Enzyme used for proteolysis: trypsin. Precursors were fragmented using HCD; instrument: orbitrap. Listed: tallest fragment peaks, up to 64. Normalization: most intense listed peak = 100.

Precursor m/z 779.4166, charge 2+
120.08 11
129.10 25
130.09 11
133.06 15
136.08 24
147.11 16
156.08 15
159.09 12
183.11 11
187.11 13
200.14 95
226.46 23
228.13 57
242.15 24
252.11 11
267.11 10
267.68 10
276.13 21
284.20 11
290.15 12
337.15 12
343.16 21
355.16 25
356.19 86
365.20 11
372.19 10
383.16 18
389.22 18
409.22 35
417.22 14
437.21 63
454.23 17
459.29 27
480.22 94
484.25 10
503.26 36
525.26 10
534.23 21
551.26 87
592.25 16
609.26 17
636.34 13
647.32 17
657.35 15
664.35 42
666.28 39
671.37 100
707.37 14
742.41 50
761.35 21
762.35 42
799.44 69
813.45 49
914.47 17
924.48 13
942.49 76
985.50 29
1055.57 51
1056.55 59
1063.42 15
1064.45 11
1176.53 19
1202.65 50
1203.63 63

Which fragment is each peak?
120.08 imm. F, 129.10 y1-H2O, 130.09 y1-NH3, 147.11 y1, 200.14 a2, 228.13 b2, 355.16 int. AAPD, 356.19 b3, 454.23 int. PDLQ, 459.29 y4, 503.26 b4, 525.26 int. PDLQA, 657.35 y12-NH3++, 671.37 y6, 742.41 y7, 813.45 y8, 924.48 y9-H2O, 942.49 y9, 1055.57 y10, 1202.65 y11

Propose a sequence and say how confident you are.
- NLQFIEAAPDLQAK | near certain

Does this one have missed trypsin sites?
No, none.

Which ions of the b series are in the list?
b2, b3 and b4.